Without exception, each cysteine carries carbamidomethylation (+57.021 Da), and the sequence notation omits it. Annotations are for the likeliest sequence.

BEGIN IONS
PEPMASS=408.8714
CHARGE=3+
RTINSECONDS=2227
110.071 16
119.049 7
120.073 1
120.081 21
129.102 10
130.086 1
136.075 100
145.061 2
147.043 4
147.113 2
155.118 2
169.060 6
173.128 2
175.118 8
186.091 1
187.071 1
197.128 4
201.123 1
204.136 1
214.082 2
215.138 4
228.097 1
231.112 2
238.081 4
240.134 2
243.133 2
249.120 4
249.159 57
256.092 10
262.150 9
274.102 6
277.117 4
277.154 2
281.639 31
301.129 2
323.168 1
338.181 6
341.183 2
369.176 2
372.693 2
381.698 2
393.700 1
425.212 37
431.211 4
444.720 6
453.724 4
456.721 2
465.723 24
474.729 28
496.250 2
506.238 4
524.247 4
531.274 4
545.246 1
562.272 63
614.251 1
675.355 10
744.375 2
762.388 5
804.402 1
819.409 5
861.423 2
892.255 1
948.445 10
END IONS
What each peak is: y(1) 175.118 | y(2) 262.150 | y(3) 425.212 | y(4) 562.272 | y(4)++ 281.639 | y(5) 675.355 | y(5)++ 338.181 | y(6) 762.388 | y(6)++ 381.698 | y(7) 819.409 | y(8)++ 453.724 | y(4)-NH3 545.246 | y(6)-H2O 744.375 | y(6)-H2O++ 372.693 | y(8)-H2O++ 444.720 | int SG 145.061 | int IS-CO 173.128 | int IS 201.123 | int HY 301.129 | imm(H) 110.071 | imm(Y) 136.075
Putative peptide: (+42.01)-YISGSIHYSR (prob. 0.99)
Mods: acetylation on the N-terminus; Chemical formula: C55H81N15O17; Theoretical neutral mass: 1223.5935 Da; Mass error: -0.9 ppm; Bond coverage: 8 of 9; Protein: Beta-galactosidase (GLB1, P16278); Residues: 50-59; Species: Homo sapiens; Neutral mass: 1223.592 Da; Order not fixed by the main ion series: Y1-I2

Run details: Species sampled: Homo sapiens. Cleaved with trypsin. For these spectra the fragmentation method was HCD.